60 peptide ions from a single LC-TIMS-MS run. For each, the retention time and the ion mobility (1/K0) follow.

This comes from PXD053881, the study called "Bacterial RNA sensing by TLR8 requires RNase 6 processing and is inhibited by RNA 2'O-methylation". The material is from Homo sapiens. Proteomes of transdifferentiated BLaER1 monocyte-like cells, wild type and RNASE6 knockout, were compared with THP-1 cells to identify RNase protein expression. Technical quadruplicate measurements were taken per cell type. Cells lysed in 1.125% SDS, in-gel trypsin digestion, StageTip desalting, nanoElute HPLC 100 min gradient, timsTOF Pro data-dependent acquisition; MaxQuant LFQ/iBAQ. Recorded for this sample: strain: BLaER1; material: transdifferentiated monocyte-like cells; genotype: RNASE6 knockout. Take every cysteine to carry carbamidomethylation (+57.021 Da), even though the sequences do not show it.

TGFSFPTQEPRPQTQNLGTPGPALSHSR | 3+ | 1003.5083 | 58.4 min | 1.084
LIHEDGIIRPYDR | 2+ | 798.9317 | 33.4 min | 1.096
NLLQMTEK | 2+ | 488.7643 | 36.2 min | 0.839
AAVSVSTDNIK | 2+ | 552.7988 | 22.7 min | 0.908
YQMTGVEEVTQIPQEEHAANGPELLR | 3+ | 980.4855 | 71.4 min | 1.013
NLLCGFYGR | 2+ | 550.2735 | 58.9 min | 0.887
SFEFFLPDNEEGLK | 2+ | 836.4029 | 82.4 min | 1.043
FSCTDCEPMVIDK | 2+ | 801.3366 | 44.2 min | 1.038
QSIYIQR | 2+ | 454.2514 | 27.9 min | 0.806
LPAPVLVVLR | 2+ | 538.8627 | 75.8 min | 0.862
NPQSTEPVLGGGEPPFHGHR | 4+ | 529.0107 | 31.3 min | 0.785
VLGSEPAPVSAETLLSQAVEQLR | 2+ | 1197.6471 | 91.3 min | 1.283
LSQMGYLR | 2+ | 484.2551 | 31.5 min | 0.825
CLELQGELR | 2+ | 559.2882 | 41.1 min | 0.881
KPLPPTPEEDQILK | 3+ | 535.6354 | 41.3 min | 0.760
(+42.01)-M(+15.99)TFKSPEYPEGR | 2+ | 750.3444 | 37.0 min | 0.955
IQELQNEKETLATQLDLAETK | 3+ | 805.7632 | 64.5 min | 0.958
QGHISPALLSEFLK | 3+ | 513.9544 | 77.1 min | 0.788
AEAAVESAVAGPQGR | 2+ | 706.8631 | 23.7 min | 0.946
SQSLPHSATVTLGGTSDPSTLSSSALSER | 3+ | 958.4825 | 60.9 min | 1.020
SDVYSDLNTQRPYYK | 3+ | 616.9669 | 40.4 min | 0.852
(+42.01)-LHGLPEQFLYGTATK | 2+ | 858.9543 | 76.1 min | 1.083
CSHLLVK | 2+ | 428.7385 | 8.1 min | 0.775
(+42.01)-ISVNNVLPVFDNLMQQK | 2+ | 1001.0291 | 92.1 min | 1.183
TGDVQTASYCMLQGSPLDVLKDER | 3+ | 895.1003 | 79.5 min | 0.979
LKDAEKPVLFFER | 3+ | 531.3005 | 48.2 min | 0.825
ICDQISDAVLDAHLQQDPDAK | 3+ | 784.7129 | 63.5 min | 0.930
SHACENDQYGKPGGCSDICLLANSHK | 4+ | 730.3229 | 32.1 min | 0.974
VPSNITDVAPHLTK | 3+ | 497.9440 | 45.7 min | 0.787
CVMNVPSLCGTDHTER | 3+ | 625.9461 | 43.6 min | 0.918
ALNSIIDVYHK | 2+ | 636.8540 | 49.1 min | 0.966
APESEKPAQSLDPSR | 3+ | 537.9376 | 13.1 min | 0.828
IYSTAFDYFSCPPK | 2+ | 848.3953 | 72.2 min | 1.083
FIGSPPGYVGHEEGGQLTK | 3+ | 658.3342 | 41.6 min | 0.866
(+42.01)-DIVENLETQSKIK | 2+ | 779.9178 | 92.3 min | 1.069
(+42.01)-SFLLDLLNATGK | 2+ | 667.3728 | 94.6 min | 0.960
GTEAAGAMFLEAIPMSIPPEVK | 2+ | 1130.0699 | 90.1 min | 1.242
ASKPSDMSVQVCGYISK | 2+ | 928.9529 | 44.8 min | 1.109
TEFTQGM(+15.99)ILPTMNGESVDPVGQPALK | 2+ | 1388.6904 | 77.4 min | 1.381
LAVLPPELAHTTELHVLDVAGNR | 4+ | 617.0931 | 78.5 min | 0.882
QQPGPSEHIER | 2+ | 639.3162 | 7.9 min | 0.916
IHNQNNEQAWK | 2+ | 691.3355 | 7.2 min | 0.968
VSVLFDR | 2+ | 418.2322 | 40.0 min | 0.775
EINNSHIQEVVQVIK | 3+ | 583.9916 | 55.1 min | 0.892
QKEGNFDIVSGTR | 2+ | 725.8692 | 25.6 min | 0.981
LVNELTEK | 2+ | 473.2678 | 19.3 min | 0.820
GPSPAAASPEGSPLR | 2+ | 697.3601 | 26.7 min | 0.943
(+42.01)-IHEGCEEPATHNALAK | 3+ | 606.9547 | 18.1 min | 0.891
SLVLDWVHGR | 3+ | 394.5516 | 61.5 min | 0.740
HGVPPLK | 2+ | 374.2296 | 7.4 min | 0.712
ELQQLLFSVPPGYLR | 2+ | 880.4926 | 86.1 min | 1.109
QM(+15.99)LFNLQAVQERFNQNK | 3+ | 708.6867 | 80.7 min | 0.880
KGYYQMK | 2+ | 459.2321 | 7.4 min | 0.813
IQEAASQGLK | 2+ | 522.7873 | 10.1 min | 0.860
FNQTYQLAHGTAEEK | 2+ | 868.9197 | 22.0 min | 1.165
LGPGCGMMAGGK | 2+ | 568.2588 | 25.7 min | 0.892
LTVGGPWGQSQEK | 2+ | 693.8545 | 42.3 min | 0.975
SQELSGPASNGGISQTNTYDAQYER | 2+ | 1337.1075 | 44.5 min | 1.288
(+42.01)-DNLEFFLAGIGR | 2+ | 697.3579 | 92.6 min | 0.994
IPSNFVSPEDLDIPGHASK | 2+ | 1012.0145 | 66.7 min | 1.156